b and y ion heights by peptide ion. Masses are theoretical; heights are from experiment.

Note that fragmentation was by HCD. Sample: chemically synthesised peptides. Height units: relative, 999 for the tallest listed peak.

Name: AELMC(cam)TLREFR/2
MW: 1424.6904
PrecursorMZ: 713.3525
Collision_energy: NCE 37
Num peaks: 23
175.119 481 y1
201.087 999 b2
314.171 485 b3
322.187 895 y2
360.711 28 y5++
411.235 43 y6++
445.212 40 b4
451.230 133 y3
491.250 47 y7++
556.771 78 y8++
607.331 15 y4
613.313 445 y9++
677.834 59 y10++
706.290 12 b6
720.415 20 y5
819.374 11 b7
821.463 35 y6
975.475 133 b8
981.493 52 y7
1104.518 191 b9
1112.534 27 y8
1225.618 20 y9
1251.586 54 b10

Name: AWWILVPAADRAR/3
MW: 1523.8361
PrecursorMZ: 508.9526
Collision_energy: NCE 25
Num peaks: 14
175.119 15 y1
201.632 4 y3++
258.124 269 b2
378.709 63 y7++
402.257 20 y3
428.243 99 y8++
444.203 74 b3
484.785 348 y9++
541.327 436 y10++
557.287 16 b4
634.367 999 y11++
670.371 7 b5
727.407 11 y12++
756.411 33 y7

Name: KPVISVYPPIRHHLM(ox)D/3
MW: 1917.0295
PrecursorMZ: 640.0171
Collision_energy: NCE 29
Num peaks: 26
134.045 53 y1
226.155 317 b2
281.080 505 y2
325.223 268 b3
394.164 268 y3
438.307 237 b4
517.764 65 y8++
525.340 79 b5
531.223 151 y4
566.290 999 y9++
624.408 226 b6
625.885 63 b11++
647.822 292 y10++
694.414 304 b12++
697.356 85 y11++
740.872 552 y12++
762.944 368 b13++
787.471 271 b7
797.414 786 y13++
819.486 286 b14++
824.383 63 y6
846.948 349 y14++
895.475 758 y15++
1034.520 247 y8
1131.573 586 y9
1294.636 96 y10

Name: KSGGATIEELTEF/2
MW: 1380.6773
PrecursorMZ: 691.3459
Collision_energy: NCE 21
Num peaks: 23
166.086 279 y1
216.134 15 b2
273.156 11 b3
295.129 500 y2
396.177 455 y3
401.214 88 b5
437.219 66 b9++
493.761 149 b10++
502.262 100 b6
509.261 122 y4
544.285 353 b11++
608.806 404 b12++
615.346 309 b7
638.303 72 y5
744.389 202 b8
767.346 138 y6
873.431 295 b9
880.430 30 y7
981.478 24 y8
986.515 783 b10
1052.515 10 y9
1087.563 999 b11
1216.606 329 b12

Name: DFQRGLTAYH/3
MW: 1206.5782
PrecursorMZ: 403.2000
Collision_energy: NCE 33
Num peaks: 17
156.077 999 y1
246.116 17 y4++
263.103 22 b2
274.135 5 b4++
302.646 4 b5++
319.140 164 y2
331.169 4 y6++
390.177 78 y3
409.219 49 y7++
409.711 21 b7++
445.230 5 b8++
473.249 145 y8++
491.225 75 y4
546.783 17 y9++
604.284 49 b5
661.330 10 y6
717.368 12 b6

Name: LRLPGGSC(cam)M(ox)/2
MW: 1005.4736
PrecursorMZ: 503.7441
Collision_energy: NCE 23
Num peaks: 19
166.053 881 y1
270.192 346 b2
297.690 5 b6++
326.084 453 y2
341.206 9 b7++
383.277 926 b3
413.116 145 y3
421.221 86 b8++
447.202 11 y8++
470.137 72 y4
480.329 70 b4
527.159 94 y5
537.351 163 b5
594.372 258 b6
624.212 999 y6
681.404 565 b7
737.296 394 y7
841.435 931 b8
893.397 45 y8

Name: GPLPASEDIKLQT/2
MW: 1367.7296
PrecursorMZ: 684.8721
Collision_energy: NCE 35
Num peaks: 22
120.066 27 y1
155.081 999 b2
248.124 74 y2
268.166 115 b3
361.208 25 y3
365.218 13 b4
436.255 34 b5
467.248 3 y8++
489.303 230 y4
523.287 4 b6
551.293 123 y10++
602.387 94 y5
717.414 45 y6
767.357 7 b8
846.457 25 y7
880.441 13 b9
933.489 94 y8
1004.526 65 y9
1008.536 4 b10
1101.579 123 y10
1121.620 6 b11
1214.663 10 y11

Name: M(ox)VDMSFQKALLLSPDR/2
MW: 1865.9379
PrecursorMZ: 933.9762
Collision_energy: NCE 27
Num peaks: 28
175.119 378 y1
247.111 176 b2
362.138 446 b3
387.199 341 y3
474.231 898 y4
493.179 106 b4
587.315 407 y5
687.891 129 y12++
700.399 431 y6
727.279 65 b6
753.411 999 y13++
810.924 603 y14++
813.483 378 y7
855.338 93 b7
860.459 91 y15++
884.520 671 y8
1012.615 482 y9
1054.470 126 b9
1140.674 519 y10
1167.554 237 b10
1280.638 95 b11
1287.742 417 y11
1374.774 435 y12
1393.722 205 b12
1480.754 83 b13
1505.814 179 y13
1620.841 280 y14
1692.833 95 b15

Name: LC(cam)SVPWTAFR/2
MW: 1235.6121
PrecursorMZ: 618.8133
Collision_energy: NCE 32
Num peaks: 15
175.119 35 y1
274.122 218 b2
322.187 12 y2
361.154 126 b3
389.206 81 y6++
393.224 21 y3
438.740 5 y7++
460.222 7 b4
494.272 36 y4
680.352 51 y5
743.354 4 b6
777.404 999 y6
876.473 75 y7
963.505 412 y8
1123.535 34 y9

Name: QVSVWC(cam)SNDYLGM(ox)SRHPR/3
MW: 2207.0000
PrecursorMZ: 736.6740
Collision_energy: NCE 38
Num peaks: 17
175.119 602 y1
228.134 767 b2
272.172 999 y2
283.169 67 y4++
315.166 341 b3
326.686 62 y5++
409.231 751 y3
414.235 58 b4
485.256 71 y8++
565.332 81 y4
566.788 599 y9++
652.364 84 y5
681.323 74 y11++
724.839 426 y12++
804.854 471 y13++
897.894 359 y14++
990.944 306 y16++

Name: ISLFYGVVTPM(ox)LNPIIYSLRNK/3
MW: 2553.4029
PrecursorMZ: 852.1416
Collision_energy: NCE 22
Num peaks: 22
201.123 37 b2
261.156 20 y2
314.207 71 b3
461.276 119 b4
617.373 16 y5
624.339 111 b5
681.361 36 b6
780.429 140 b7
780.436 140 y6
787.940 432 y13++
838.464 559 y14++
879.497 74 b8
887.998 782 y15++
893.520 12 y7
937.532 219 y16++
966.043 999 y17++
980.545 47 b9
1047.574 625 y18++
1103.657 24 y9
1121.109 197 y19++
1177.651 32 y20++
1221.167 23 y21++

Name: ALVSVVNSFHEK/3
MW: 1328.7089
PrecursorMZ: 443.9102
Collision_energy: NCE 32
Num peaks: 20
147.113 66 y1
185.128 875 b2
207.111 10 y3++
276.155 117 y2
284.197 47 b3
324.161 14 y5++
371.229 20 b4
381.182 56 y6++
413.214 491 y3
430.717 228 y7++
480.251 91 y8++
523.767 166 y9++
560.283 190 y4
573.301 34 y10++
647.315 385 y5
761.358 999 y6
860.426 991 y7
959.495 194 y8
1046.526 236 y9
1145.595 4 y10

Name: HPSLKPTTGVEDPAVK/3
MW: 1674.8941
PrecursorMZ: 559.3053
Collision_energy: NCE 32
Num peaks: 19
147.113 407 y1
235.119 429 b2
246.181 175 y2
381.219 44 b7++
414.271 999 y4
435.235 31 b4
529.298 51 y5
557.293 90 y11++
574.309 42 b11++
621.340 49 y12++
631.822 389 b12++
658.341 167 y6
715.867 121 b14++
757.409 49 y7
769.925 283 y15++
814.430 251 y8
915.478 153 y9
1016.526 40 y10
1113.579 294 y11